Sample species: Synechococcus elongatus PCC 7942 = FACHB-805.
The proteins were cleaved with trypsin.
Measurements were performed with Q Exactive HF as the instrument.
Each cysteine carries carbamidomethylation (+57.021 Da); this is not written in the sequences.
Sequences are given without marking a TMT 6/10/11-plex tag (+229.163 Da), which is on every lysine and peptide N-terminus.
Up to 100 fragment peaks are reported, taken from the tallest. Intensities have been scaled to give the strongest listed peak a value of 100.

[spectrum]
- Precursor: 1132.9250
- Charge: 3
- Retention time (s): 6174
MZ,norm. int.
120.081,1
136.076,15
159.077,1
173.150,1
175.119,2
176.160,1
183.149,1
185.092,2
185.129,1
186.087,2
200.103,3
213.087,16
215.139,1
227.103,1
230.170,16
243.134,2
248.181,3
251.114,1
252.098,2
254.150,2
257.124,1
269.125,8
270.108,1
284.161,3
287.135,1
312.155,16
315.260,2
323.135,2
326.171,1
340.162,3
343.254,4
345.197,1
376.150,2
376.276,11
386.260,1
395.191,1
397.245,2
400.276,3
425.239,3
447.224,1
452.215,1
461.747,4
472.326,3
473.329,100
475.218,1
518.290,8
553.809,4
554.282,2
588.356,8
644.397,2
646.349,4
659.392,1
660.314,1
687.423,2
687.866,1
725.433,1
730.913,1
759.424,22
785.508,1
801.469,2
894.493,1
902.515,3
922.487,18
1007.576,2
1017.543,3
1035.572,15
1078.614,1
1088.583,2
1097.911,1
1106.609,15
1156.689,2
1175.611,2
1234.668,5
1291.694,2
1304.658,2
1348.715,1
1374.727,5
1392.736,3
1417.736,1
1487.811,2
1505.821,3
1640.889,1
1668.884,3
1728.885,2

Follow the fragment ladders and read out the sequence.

Charge 3+ and m/z 1132.9250 put the neutral mass of the precursor at 3395.753 Da.

The y ions, taken from the C-terminus, build up from water plus a proton (19.018):
y1 376.276: +357.258 = K(+229.16)
y2 473.329: +97.053 = P
y3 588.356: +115.027 = D
y4 687.423: +99.067 = V
y5 801.469: +114.046 = N
y6 902.515: +101.046 = T
y7 1017.543: +115.028 = D
y8 1088.583: +71.040 = A
y9 1175.611: +87.028 = S
y10 1304.658: +129.047 = E
y11 1417.736: +113.078 = L/I
y? 1728.885: +311.149 = unidentified residues
Going from the last y ion to the whole peptide (MH+): 1667.88 = unidentified residues

The b series goes from the N-terminus, and its starting value is a proton (1.007):
b1 343.254: +342.247 = L/I with the terminal +229.16
b2 400.276: +57.022 = G
b4 644.397: +244.121 = a gap that fits F + P, or L/I + M (order open)
b5 759.424: +115.027 = D
b6 922.487: +163.063 = Y
b7 1035.572: +113.085 = L/I
b8 1106.609: +71.037 = A
b9 1234.668: +128.059 = Q
b10 1291.694: +57.026 = G
b11 1392.736: +101.042 = T
b12 1505.821: +113.085 = L/I
b13 1668.884: +163.063 = Y

Sequence with mass gaps: LG(244.121 Da)DYLAQGTLY(311.149 Da)LESADTNVDPK. Each L may be isoleucine.

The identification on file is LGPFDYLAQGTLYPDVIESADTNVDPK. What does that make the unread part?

Gap 244.121 -> PF (244.121)
Gap 311.149 -> PDV (311.148)
Whole peptide: calculated 3395.754 Da, measured 3395.753.

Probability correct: 99%
Peak annotations:
m/z 120.08: imm. F
m/z 136.08: imm. Y
m/z 159.08: int(GT)
m/z 185.09: int(PD-CO)
m/z 185.13: int(LA)
m/z 186.09: int(QG)
m/z 200.10: int(AQ)
m/z 213.09: int(PD)
m/z 215.14: int(TL)
m/z 230.17: tag ion
m/z 243.13: int(IE)
m/z 257.12: int(AQG)
m/z 269.13: int(QGT-H2O)
m/z 287.14: int(QGT)
m/z 312.16: int(PDV)
m/z 315.26: a1
m/z 343.25: b1
m/z 376.15: int(YPD)
m/z 376.28: y1
m/z 400.28: b2
m/z 425.24: int(PDVI)
m/z 473.33: y2
m/z 475.22: int(YPDV)
m/z 554.28: int(PDVIE)
m/z 588.36: y3
m/z 644.40: b4
m/z 687.42: y4
m/z 759.42: b5
m/z 801.47: y5
m/z 894.49: a6
m/z 902.52: y6
m/z 922.49: b6
m/z 1007.58: a7
m/z 1017.54: y7
m/z 1035.57: b7
m/z 1078.61: a8
m/z 1088.58: y8
m/z 1106.61: b8
m/z 1175.61: y9
m/z 1234.67: b9
m/z 1291.69: b10
m/z 1304.66: y10
m/z 1374.73: b11-H2O
m/z 1392.74: b11
m/z 1417.74: y11
m/z 1487.81: b12-H2O
m/z 1505.82: b12
m/z 1640.89: a13
m/z 1668.88: b13
m/z 1728.89: y14